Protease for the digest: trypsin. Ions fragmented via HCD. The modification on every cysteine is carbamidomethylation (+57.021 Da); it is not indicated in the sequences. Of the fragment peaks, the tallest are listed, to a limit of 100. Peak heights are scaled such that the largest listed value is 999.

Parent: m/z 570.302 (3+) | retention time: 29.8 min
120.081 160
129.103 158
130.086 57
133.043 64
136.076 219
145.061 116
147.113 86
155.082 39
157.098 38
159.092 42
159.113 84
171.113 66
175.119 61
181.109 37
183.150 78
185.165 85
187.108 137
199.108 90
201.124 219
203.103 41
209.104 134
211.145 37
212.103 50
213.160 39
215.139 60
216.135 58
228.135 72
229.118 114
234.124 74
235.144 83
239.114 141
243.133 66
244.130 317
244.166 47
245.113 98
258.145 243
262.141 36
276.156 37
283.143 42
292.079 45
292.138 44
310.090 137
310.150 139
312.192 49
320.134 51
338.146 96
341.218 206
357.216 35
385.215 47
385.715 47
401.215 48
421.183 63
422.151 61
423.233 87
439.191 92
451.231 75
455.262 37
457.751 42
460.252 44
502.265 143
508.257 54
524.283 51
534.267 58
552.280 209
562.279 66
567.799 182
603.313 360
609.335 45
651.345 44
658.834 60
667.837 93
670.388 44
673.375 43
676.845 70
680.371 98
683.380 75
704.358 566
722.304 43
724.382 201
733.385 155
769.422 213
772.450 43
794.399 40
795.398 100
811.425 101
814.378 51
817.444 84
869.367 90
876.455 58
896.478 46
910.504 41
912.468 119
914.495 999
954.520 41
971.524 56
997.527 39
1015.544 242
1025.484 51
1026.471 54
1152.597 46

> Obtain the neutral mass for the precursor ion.
Taking the proton mass 1.00728 off the m/z and then multiplying by 3 gives 1707.884 Da.

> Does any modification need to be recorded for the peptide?
Modifications to report: none.

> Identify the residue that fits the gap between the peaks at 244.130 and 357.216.
Measured gap 113.086 versus residue mass 113.084: a match to leucine or isoleucine (L/I).

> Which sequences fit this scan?
- SGVLEAHTPITTTRPE | 0.99

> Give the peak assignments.
914.495,y8
704.358,y6
603.313,y5
244.130,b3
1015.544,y9
724.382,b14-NH3(2+)
567.799,y10-H2O(2+)
129.103,int GV-CO
733.385,y13(2+)
502.265,y4
239.114,int HT
310.150,int AHT
209.104,int AH
145.061,b2
811.425,y15(2+)
795.398,b8
245.113,y2
338.146,int EAH
667.837,y12-H2O(2+)
439.191,int EAHT
199.108,int TP
185.165,int VL-CO
817.444,y7
183.150,int PI-CO
451.231,int LEAH
676.845,y12(2+)
243.133,int LE
171.113,int TP-CO
215.139,int IT
216.135,a3
320.134,int EAH-H2O
312.192,int TPI
401.215,y3
896.478,y8-H2O
1152.597,y10
292.138,int AHT-H2O
460.252,int TTTR
670.388,int PITTTR
457.751,y8(2+)
203.103,int TT
213.160,int VL
997.527,y9-H2O
157.098,int GV
211.145,int PI
181.109,int AH-CO
357.216,b4

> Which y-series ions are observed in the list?
y2, y3, y4, y5, y6, y7, y8, y9, y10, y12, y13 and y15.

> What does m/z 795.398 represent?
Assignment for m/z 795.398: b8, i.e. the first 8 residues (SGVLEAHT), charge 1+.

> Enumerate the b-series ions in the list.
b2, b3, b4 and b8.

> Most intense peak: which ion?
m/z 914.495 is identified as y8, representing the last 8 residues (PITTTRPE), charge 1+.